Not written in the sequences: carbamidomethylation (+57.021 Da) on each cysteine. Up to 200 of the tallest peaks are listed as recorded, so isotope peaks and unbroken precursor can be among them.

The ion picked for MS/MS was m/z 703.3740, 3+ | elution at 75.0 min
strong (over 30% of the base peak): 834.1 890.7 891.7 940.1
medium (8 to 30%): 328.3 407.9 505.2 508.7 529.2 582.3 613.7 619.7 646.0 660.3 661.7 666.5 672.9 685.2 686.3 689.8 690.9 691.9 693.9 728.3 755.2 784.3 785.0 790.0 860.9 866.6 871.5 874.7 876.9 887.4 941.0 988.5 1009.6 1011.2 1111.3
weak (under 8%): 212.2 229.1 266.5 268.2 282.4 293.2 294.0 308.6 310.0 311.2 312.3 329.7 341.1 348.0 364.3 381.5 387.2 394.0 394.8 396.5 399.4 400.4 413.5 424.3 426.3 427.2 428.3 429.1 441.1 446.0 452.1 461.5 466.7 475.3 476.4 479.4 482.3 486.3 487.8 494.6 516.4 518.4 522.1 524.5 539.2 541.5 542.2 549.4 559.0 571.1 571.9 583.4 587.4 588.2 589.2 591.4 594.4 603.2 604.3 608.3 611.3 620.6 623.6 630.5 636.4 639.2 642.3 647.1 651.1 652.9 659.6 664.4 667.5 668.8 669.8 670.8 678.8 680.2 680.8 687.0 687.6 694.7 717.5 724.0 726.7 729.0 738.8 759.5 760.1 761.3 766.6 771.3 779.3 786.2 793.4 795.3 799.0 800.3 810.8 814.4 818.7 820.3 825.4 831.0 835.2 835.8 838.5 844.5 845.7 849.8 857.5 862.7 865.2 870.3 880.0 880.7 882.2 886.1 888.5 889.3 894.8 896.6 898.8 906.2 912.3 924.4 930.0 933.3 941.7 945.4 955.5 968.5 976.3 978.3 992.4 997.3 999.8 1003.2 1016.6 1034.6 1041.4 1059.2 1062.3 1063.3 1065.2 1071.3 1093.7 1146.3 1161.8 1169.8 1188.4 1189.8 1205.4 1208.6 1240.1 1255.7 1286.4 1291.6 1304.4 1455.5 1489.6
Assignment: NNVLVLYSESEVAAESHLK(+6.02) (confident, 99%)
Calculated monoisotopic mass: 2107.0893 Da | Mass error: +5.2 ppm | Protein: Protein disulfide-isomerase A5 (Pdia5, Q921X9) | Protein's organism: Mus musculus | Measured neutral mass: 2107.100 Da
Assigned peaks: y2+ 266.5, b3+ 328.3, y5+ 619.7, y5+ isotope 620.6, y6+ 690.9, y14++ 785.0, y15++ 834.1, y8+ 860.9, y16++ 890.7, y17++ 940.1

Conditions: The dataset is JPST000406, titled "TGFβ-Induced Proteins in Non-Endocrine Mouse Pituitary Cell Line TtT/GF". This sample is of Mus musculus origin. Experimental condition: strain: TtT/GF; material: cultured cells; silac mix: vehicle (light) and SB431542 TGFβ receptor I inhibitor (heavy); fraction: fraction 5. Digestion of the proteins employed trypsin. The peptides were measured on LTQ Orbitrap. Fragment masses are of low resolution, good to about 0.5 m/z.